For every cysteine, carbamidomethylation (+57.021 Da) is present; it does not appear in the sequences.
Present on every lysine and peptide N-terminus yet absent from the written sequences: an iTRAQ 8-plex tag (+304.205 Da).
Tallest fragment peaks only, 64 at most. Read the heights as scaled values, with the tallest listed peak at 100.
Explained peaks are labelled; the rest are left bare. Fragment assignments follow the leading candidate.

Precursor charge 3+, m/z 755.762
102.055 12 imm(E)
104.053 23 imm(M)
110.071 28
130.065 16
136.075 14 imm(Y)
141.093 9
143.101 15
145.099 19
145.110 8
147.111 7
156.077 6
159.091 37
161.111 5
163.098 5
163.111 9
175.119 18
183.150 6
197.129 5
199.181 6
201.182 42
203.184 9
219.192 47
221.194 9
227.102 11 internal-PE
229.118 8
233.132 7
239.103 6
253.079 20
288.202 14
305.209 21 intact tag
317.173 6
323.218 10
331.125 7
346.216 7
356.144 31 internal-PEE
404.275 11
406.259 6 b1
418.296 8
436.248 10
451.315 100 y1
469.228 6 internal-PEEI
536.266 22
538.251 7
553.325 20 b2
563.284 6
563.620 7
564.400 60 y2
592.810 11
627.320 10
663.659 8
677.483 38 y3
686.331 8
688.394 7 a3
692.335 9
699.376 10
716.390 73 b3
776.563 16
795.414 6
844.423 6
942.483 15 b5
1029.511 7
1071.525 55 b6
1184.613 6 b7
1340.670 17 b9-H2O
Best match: TFYPEEISSMVLIK - 99%
PTMs: only the fixed ones | Molecular formula: C91[13C]14H169N21[15N]2O29S | Monoisotopic mass: 2264.2588 Da | Explained intensity: 48% | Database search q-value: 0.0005 | Measured neutral mass: 2264.264 Da | Residues the ladder does not order: P4-E5, S8-V11

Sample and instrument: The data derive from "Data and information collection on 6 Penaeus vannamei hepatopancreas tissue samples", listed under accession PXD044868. This one is from Penaeus vannamei. Experimental condition: material: hepatopancreas; treatment: white spot syndrome virus infection; time: 12 h post infection. Enzyme: trypsin. Spectra were acquired on Q Exactive HF.